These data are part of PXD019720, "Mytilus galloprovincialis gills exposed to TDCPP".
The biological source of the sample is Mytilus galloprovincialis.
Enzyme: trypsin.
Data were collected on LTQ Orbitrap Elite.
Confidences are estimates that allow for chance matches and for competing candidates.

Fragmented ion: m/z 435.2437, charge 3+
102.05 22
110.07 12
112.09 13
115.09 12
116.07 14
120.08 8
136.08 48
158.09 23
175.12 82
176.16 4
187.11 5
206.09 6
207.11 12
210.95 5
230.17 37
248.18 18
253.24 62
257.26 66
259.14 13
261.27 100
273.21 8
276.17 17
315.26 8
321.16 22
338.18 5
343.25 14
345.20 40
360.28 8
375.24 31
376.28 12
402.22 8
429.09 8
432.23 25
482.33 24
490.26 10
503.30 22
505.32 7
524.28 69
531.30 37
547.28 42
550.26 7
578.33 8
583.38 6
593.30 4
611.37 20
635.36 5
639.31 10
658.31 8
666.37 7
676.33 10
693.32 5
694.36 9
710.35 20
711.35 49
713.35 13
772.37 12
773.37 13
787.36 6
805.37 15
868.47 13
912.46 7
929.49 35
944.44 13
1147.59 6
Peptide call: [TMT6plex]-IREEGDVTR
Confidence: 99%
PTMs: a TMT 6/10/11-plex tag on the N-terminus | Calculated mass: 1302.7095 Da | Error: -0.2 ppm
Annotation: 102.05 is Imm-E, 112.09 is Imm-R-NH3, 158.09 is y1-NH3, 175.12 is y1, 230.17 is cleaved tag, 259.14 is y2-NH3, 276.17 is y2, 315.26 is a1, 343.25 is b1, 375.24 is y3, 482.33 is b2-NH3, 490.26 is y4, 547.28 is y5, 611.37 is b3-NH3, 658.31 is y6-H2O, 676.33 is y6, 787.36 is y7-H2O, 805.37 is y7, 912.46 is b6-NH3, 929.49 is b6, 944.44 is y8-NH3